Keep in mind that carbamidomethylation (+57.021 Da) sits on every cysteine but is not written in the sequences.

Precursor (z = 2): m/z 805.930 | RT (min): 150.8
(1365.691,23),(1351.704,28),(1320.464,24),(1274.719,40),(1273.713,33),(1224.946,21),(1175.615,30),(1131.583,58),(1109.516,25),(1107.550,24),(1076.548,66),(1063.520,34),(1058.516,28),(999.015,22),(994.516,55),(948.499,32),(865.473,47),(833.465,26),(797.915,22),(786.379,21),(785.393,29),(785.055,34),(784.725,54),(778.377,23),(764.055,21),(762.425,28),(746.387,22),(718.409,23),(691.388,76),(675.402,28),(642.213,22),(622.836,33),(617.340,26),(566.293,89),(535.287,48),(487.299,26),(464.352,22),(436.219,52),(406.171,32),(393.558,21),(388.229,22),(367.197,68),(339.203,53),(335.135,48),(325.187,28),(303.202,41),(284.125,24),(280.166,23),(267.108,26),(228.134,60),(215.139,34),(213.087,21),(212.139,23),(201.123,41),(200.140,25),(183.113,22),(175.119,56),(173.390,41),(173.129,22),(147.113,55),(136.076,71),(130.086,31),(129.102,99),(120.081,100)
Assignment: ID[-18.0106]GVLHEFSTVQGVK, probability 0.85; else something unlisted, probability 0.15
Mods: dehydration on D2
Molecular formula: C73H115N19O22
Matched intensity: 37%
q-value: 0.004
Precursor neutral mass: 1609.845 Da
Residues the ladder does not order: I1-V4, S9-Q12
Explained peaks:
120.081 immonium F
129.102 y1-H2O+
566.293 y10++
367.197 b4+
1131.583 y10+
147.113 y1+
994.516 y9+
339.203 a4+
865.473 y8+
303.202 y3+
1063.520 b10-H2O+
622.836 y11++
130.086 y1-NH3+
617.340 b6+
1365.691 b13+
718.409 y7+
746.387 b7+
183.113 a2+

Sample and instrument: Conditions of this sample: organism: human gut microbiota; material: fecal microbes (stool). The protease used was trypsin. These are HCD spectra acquired on Orbitrap Fusion.